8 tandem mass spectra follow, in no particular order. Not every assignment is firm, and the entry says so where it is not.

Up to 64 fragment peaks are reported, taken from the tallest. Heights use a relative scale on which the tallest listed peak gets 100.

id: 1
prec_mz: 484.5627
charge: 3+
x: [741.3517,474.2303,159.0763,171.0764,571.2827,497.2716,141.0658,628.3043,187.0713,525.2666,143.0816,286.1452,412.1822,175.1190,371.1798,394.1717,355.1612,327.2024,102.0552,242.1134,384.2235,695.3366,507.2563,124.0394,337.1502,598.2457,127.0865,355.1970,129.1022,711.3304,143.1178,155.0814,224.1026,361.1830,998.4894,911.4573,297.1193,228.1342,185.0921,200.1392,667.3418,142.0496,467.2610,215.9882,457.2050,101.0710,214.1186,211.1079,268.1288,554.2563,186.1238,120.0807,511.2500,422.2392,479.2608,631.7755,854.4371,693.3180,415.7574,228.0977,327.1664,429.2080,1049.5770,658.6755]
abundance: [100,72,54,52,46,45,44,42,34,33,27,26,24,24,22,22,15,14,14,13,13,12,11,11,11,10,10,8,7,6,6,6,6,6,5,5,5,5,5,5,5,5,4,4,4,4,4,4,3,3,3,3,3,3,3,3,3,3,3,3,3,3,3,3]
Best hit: GEP[Oxidation]GPSGLP[Oxidation]GPP[Oxidation]GER
ID confidence: favoured
Alternatives: n/a
Explained peaks: 741.35 (y7) | 474.23 (y4) | 159.08 (a2) | 171.08 (P[Oxidation]G internal) | 571.28 (y5) | 628.30 (y6) | 187.07 (b2) | 525.27 (P[Oxidation]GPSGL internal) | 143.08 (P[Oxidation]G-CO internal) | 286.15 (y5++) | 412.18 (P[Oxidation]GPSG internal) | 175.12 (y1) | 371.18 (y7++) | 355.16 (P[Oxidation]GPS internal) | 102.06 (immonium E) | 242.11 (GPS internal) | 598.25 (b7) | 127.09 (GP-CO internal) | 355.20 (PSGL internal) | 711.33 (b8) | 155.08 (GP internal) | 224.10 (GPS-H2O internal) | 361.18 (y3) | 998.49 (y10) | 911.46 (y9) | 185.09 (PS internal) | 457.21 (y4-NH3) | 211.11 (PP[Oxidation] internal) | 268.13 (P[Oxidation]GP internal) | 554.26 (y5-NH3) | 854.44 (y8) | 693.32 (b8-H2O)

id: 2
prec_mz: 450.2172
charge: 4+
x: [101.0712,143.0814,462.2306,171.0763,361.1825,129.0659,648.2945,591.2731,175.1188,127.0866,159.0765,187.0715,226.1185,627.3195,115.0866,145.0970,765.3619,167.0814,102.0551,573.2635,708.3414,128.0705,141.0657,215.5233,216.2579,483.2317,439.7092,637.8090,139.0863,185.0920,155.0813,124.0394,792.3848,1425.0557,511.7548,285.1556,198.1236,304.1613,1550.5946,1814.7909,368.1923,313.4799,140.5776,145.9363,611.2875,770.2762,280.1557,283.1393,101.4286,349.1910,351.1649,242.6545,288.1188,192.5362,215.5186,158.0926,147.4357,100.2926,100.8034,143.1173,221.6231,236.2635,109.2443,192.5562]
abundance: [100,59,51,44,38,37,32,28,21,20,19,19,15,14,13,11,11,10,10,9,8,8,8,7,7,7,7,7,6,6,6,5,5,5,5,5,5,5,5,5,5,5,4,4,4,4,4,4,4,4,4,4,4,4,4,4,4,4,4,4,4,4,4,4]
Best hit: GAPGP[Oxidation]QGP[Oxidation]RGDKGETGER
ID confidence: uncertain
Alternatives: GAP[Oxidation]GPQGP[Oxidation]RGDKGETGER, outside chance
The site of the modification is ambiguous.
Explained peaks for the leading candidate: 101.07 (a2) | 143.08 (GP[Oxidation]-CO internal) | 462.23 (y4) | 171.08 (GP[Oxidation] internal) | 361.18 (y3) | 129.07 (b2) | 648.29 (y6) | 591.27 (y5) | 175.12 (y1) | 127.09 (PG-CO internal) | 159.08 (TG internal) | 187.07 (GE internal) | 226.12 (b3) | 627.32 (P[Oxidation]RGDKG internal) | 102.06 (immonium E) | 573.26 (y5-H2O) | 141.07 (TG-H2O internal) | 637.81 (y12++) | 155.08 (PG internal) | 198.12 (a3) | 304.16 (y2) | 283.14 (b4) | 288.12 (GET internal) | 158.09 (y1-NH3)

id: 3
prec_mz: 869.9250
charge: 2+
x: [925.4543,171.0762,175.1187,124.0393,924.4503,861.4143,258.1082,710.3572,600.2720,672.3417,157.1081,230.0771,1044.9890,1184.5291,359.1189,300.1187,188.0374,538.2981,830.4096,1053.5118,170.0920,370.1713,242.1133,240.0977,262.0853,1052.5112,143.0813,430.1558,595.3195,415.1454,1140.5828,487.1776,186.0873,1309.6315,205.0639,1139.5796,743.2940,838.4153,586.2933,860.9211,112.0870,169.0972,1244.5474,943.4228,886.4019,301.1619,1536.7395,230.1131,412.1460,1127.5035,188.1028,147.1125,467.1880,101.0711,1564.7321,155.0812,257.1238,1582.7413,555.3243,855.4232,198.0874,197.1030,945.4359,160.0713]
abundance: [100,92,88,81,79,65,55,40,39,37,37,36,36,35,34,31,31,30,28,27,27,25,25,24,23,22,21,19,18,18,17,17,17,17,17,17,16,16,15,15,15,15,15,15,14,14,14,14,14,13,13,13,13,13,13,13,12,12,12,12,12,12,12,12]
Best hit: RGSP[Oxidation]GEAGSAGP[Oxidation]AGPP[Oxidation]GLR
ID confidence: outside chance
Alternatives: n/a
Explained peaks: 175.12 (y1) | 861.41 (prec-NH3++) | 258.11 (GSP[Oxidation] internal) | 600.27 (b6) | 157.11 (y1-H2O) | 1184.53 (b14) | 300.12 (P[Oxidation]GE internal) | 538.30 (y5-NH3) | 242.11 (AGP[Oxidation] internal) | 240.10 (GSP[Oxidation]-H2O internal) | 595.32 (y6-NH3) | 1140.58 (y13 isotope) | 1139.58 (y13) | 860.92 (prec-H2O++) | 112.09 (immonium R-NH3) | 943.42 (b11) | 886.40 (b10) | 301.16 (b3) | 1536.74 (a18) | 1127.50 (b13) | 1564.73 (b18) | 1582.74 (y18) | 555.32 (y5) | 197.10 (b2-NH3)

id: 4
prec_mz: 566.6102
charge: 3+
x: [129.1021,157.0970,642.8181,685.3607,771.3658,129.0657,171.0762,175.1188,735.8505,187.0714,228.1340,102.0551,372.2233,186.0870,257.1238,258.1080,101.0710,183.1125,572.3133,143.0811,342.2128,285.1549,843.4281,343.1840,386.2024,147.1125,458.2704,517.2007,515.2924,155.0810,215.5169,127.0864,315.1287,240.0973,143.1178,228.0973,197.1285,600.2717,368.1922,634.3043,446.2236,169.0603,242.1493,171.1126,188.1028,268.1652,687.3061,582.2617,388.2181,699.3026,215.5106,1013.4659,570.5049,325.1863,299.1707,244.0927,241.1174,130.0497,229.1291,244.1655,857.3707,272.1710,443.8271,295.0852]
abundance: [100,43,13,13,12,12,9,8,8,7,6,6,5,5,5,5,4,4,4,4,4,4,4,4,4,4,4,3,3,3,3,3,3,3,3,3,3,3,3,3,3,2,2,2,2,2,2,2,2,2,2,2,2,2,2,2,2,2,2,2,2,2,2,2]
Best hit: GVAGEP[Oxidation]GRDGTP[Oxidation]GGP[Oxidation]GIR
ID confidence: favoured
Alternatives: n/a
Explained peaks: 129.10 (a2) | 157.10 (b2) | 642.82 (y13++) | 685.36 (y7) | 771.37 (y16++) | 129.07 (AG internal) | 171.08 (P[Oxidation]G internal) | 175.12 (y1) | 735.85 (y15++) | 187.07 (GE internal) | 228.13 (b3) | 102.06 (immonium E) | 258.11 (AGE internal) | 101.07 (AG-CO internal) | 572.31 (y6) | 143.08 (P[Oxidation]G-CO internal) | 285.15 (b4) | 843.43 (y9) | 343.18 (y7++) | 458.27 (y4) | 515.29 (y5) | 240.10 (AGE-H2O internal) | 143.12 (VA-CO internal) | 228.10 (P[Oxidation]GG internal) | 600.27 (P[Oxidation]GRDGT internal) | 634.30 (y13-NH3++) | 169.06 (GE-H2O internal) | 171.11 (VA internal) | 1013.47 (b11)

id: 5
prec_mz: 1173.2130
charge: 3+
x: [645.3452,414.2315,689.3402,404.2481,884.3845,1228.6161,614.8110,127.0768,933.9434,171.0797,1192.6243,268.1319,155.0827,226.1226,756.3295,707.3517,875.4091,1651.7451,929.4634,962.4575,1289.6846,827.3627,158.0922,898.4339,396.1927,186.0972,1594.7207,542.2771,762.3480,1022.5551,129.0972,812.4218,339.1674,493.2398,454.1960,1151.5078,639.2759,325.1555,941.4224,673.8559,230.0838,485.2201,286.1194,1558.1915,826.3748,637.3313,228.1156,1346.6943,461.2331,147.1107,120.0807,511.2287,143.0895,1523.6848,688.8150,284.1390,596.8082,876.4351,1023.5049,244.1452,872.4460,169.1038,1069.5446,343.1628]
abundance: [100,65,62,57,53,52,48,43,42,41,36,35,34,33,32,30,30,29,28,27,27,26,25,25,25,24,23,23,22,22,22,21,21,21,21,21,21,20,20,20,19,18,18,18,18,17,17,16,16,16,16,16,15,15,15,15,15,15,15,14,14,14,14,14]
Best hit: GAP[Oxidation]GDRGEAGPP[Oxidation]GPAGFAGPP[Oxidation]GADGQPGAKGEP[Oxidation]GDTGVK
ID confidence: outside chance
Alternatives: n/a
Explained peaks: 689.34 (y7) | 404.25 (y4) | 884.38 (b10) | 1228.62 (y13) | 614.81 (y13++) | 933.94 (y20++) | 756.33 (b8) | 707.35 (y15++) | 875.41 (y9) | 1651.75 (b19) | 962.46 (y21++) | 827.36 (b9) | 1594.72 (b18) | 762.35 (b17++) | 339.17 (AGPP[Oxidation] internal) | 493.24 (PP[Oxidation]GPAG internal) | 454.20 (PP[Oxidation]GAD internal) | 1151.51 (b13) | 826.37 (b19++) | 147.11 (y1) | 120.08 (immonium F) | 1523.68 (b17) | 688.82 (b16++)

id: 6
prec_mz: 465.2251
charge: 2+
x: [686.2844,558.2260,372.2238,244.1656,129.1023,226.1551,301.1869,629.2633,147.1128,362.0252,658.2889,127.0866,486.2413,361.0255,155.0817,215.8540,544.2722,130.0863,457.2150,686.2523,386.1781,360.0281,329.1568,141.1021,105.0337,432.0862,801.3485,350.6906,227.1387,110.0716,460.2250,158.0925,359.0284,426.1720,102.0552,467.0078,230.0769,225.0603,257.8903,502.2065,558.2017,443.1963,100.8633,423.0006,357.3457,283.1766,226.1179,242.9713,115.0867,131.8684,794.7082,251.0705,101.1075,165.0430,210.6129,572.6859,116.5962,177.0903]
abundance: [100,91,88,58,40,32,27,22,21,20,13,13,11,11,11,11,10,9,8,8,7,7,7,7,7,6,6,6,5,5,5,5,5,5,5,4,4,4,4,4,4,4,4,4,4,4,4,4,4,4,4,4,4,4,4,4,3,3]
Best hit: [Carbamidomethyl]-GDRGDAGPK
ID confidence: favoured
Alternatives: n/a
Explained peaks: 686.28 (b7) | 558.23 (b5) | 372.22 (y4) | 244.17 (y2) | 129.10 (y1-H2O) | 226.16 (y2-H2O) | 301.19 (y3) | 629.26 (b6) | 147.11 (y1) | 658.29 (a7) | 127.09 (GP-CO internal) | 155.08 (GP internal) | 544.27 (y6) | 130.09 (y1-NH3) | 386.18 (b3) | 329.16 (DRG internal) | 350.69 (y7++) | 227.14 (y2-NH3) | 426.17 (b4-NH3) | 230.08 (b2) | 443.20 (b4) | 283.18 (y3-H2O) | 226.12 (AGP internal) | 101.11 (immonium K)

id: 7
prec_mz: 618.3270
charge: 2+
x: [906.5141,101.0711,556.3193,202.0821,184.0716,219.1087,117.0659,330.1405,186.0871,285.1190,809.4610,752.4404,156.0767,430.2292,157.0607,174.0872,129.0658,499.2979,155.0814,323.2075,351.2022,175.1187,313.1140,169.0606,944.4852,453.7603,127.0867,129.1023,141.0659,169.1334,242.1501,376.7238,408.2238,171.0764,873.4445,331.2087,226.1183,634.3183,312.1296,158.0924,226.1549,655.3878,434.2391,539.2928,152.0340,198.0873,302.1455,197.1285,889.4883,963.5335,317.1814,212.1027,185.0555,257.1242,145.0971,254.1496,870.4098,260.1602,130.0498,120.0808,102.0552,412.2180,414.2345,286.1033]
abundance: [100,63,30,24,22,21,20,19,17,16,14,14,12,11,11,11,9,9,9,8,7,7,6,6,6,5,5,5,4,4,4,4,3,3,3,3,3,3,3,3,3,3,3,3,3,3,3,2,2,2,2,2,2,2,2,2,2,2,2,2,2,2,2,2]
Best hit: [Carbamidomethyl]-SGQPGPVGPAGVR
ID confidence: favoured
Alternatives: n/a
Explained peaks: 906.51 (y10) | 101.07 (immonium Q) | 556.32 (y6) | 202.08 (b2) | 184.07 (b2-H2O) | 117.07 (a1) | 330.14 (b3) | 186.09 (GQ internal) | 809.46 (y9) | 752.44 (y8) | 174.09 (a2) | 129.07 (AG internal) | 499.30 (y5) | 155.08 (PG internal) | 351.20 (PGPV internal) | 175.12 (y1) | 313.11 (b3-NH3) | 453.76 (y10++) | 127.09 (PG-CO internal) | 169.13 (PV-CO internal) | 376.72 (y8++) | 408.22 (PGPVG internal) | 331.21 (y3) | 226.12 (QP internal) | 312.13 (b3-H2O) | 158.09 (y1-NH3) | 655.39 (y7) | 539.29 (y6-NH3) | 302.15 (a3) | 197.13 (PV internal) | 889.49 (y10-NH3) | 254.15 (GPV internal)

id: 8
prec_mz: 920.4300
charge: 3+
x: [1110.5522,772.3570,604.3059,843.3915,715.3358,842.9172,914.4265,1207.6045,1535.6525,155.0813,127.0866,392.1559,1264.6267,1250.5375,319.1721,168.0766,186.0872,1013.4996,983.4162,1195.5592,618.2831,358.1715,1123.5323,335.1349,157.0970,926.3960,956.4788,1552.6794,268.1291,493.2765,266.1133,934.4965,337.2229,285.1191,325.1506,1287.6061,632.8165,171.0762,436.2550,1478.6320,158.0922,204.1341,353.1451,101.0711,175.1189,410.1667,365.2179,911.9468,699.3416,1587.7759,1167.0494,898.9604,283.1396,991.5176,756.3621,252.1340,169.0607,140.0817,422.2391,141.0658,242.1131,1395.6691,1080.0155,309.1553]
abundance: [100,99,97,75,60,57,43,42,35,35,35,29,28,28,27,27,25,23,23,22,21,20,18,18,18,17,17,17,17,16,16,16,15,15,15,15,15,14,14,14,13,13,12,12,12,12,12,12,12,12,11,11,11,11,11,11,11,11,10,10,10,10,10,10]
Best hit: QGPSGSSGERGPP[Oxidation]GPMGPPGLAGPP[Oxidation]GESGR
ID confidence: favoured
Alternatives: n/a
Explained peaks: 1110.55 (y12) | 772.36 (y8) | 604.31 (y13++) | 843.39 (y9) | 715.34 (y7) | 914.43 (prec-H2O+++) | 1207.60 (y13) | 1535.65 (b17-NH3) | 155.08 (GP internal) | 127.09 (GP-CO internal) | 1264.63 (y14) | 1250.54 (b14-NH3) | 319.17 (y3) | 168.08 (b2-H2O) | 186.09 (b2) | 1013.50 (y11) | 983.42 (b11-NH3) | 1195.56 (y26++) | 618.28 (y6) | 358.17 (y7++) | 1123.53 (y24++) | 926.40 (b10-NH3) | 956.48 (y10) | 1552.68 (b17) | 268.13 (GPP[Oxidation] internal) | 493.28 (PPGLAG internal) | 266.11 (b3-NH3) | 325.15 (GPP[Oxidation]G internal) | 1287.61 (y28++) | 632.82 (y14++) | 171.08 (P[Oxidation]G internal) | 436.26 (PPGLA internal) | 1478.63 (b16-NH3) | 158.09 (a2) | 353.15 (b4-NH3) | 101.07 (a1) | 175.12 (y1) | 410.17 (b5-NH3) | 365.22 (PPGL internal) | 1167.05 (y25++) | 283.14 (b3) | 252.13 (GPP internal) | 169.06 (b2-NH3) | 242.11 (GPS internal) | 1395.67 (y15) | 1080.02 (y23++) | 309.16 (GPPG internal)

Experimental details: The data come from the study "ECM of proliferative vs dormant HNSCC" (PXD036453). Species listed for the study: Homo sapiens and Mus musculus. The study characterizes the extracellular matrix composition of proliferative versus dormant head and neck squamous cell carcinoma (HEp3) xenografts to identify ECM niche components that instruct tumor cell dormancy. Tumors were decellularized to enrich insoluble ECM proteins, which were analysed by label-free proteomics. Conditions of this sample: strain: HEp3; material: tumor xenograft; health: head and neck squamous cell carcinoma; tumor state: proliferative; extract: decellularized ECM-enriched insoluble fraction. Peptides were generated by digestion with trypsin. The instrument used was LTQ Orbitrap Velos.